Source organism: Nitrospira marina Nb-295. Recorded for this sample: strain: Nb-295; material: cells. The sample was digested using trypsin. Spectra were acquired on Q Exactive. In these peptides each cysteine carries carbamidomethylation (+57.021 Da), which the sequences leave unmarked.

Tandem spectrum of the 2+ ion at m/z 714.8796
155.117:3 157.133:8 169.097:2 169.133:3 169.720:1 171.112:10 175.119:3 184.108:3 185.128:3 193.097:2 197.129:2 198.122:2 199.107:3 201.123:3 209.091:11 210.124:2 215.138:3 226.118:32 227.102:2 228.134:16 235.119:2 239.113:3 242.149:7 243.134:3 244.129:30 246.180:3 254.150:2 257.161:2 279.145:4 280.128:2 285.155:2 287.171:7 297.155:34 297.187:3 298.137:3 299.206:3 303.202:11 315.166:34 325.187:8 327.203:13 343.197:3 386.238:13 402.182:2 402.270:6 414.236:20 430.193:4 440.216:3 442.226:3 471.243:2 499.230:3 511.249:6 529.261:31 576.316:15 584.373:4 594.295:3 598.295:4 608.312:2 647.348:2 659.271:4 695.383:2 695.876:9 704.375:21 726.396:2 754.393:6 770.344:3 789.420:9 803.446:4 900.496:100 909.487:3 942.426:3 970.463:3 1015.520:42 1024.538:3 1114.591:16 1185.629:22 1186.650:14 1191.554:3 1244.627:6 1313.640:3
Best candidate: DKAVDPVGACVGIK
Estimated confidence: 0.99
Not ruled out: n/a
Molecular formula: C61H105N17O20S | Error: +0.3 ppm | Intensity explained: 69% | Bond coverage: 8 of 13 | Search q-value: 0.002 | From protein: Transcription termination/antitermination protein NusA (nusA, A0ABM8QUU1) | Precursor neutral mass: 1427.745 Da
Assignments: [(576.316, "y5"), (647.348, "y6"), (704.375, "y7"), (803.446, "y8"), (900.496, "y9"), (1015.520, "y10"), (1114.591, "y11"), (1185.629, "y12"), (244.129, "b2"), (315.166, "b3"), (414.236, "b4"), (529.261, "b5"), (299.206, "y3-H2O"), (226.118, "b2-H2O"), (227.102, "b2-NH3"), (297.155, "b3-H2O"), (298.137, "b3-NH3"), (511.249, "b5-H2O"), (287.171, "a3"), (386.238, "a4"), (169.133, "int(PV-CO)"), (171.112, "int(AV)"), (197.129, "int(PV)"), (228.134, "int(VGA)"), (254.150, "int(PVG)"), (325.187, "int(PVGA)")]